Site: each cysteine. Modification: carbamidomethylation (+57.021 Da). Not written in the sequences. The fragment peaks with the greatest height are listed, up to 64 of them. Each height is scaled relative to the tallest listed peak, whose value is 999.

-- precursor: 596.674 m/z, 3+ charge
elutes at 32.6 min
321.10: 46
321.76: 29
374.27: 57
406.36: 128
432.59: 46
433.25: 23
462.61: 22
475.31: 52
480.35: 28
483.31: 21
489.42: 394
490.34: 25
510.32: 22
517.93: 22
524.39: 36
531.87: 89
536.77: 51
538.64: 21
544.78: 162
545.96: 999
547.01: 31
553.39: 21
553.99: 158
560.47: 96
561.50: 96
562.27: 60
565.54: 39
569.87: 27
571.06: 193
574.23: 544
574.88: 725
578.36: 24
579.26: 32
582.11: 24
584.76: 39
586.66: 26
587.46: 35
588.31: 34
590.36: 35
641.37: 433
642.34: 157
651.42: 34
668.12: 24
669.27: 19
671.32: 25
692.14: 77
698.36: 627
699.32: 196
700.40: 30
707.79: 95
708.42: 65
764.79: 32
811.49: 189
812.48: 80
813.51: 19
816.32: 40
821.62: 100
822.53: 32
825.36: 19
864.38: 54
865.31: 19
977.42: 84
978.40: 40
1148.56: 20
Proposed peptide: EAHAAGVDLILGPGLNIK (confidence 98%)
Formula: C80H134N22O24
Intensity explained: 61%
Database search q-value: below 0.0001
Order not shown by the fragments: A2-L9, P13-G14, N16-I17
Matched peaks: 374.27 is y(3), 641.37 is y(6), 698.36 is y(7), 811.49 is y(8), 406.36 is y(8)++, 553.99 is y(17)+++, 864.38 is b(9), 977.42 is b(10), 489.42 is b(10)++, 545.96 is b(11)++, 574.23 is b(12)++, 651.42 is b(14)++, 707.79 is b(15)++, 821.62 is b(17)++, 642.34 is y(6) iso1, 699.32 is y(7) iso1, 865.31 is b(9) iso1, 978.40 is b(10) iso1

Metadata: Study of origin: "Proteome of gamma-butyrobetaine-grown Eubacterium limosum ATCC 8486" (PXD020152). The analysed material came from Eubacterium limosum. Sample conditions: strain: ATCC 8486; genome: CP019962.1; material: cells; treatment: gamma-butyrobetaine as growth substrate; dose: 50 mM; medium: defined anaerobic low salt medium. Protein digestion was performed with trypsin. Spectra from Orbitrap Fusion. Low-resolution MS/MS; allow 0.5 m/z on fragment masses.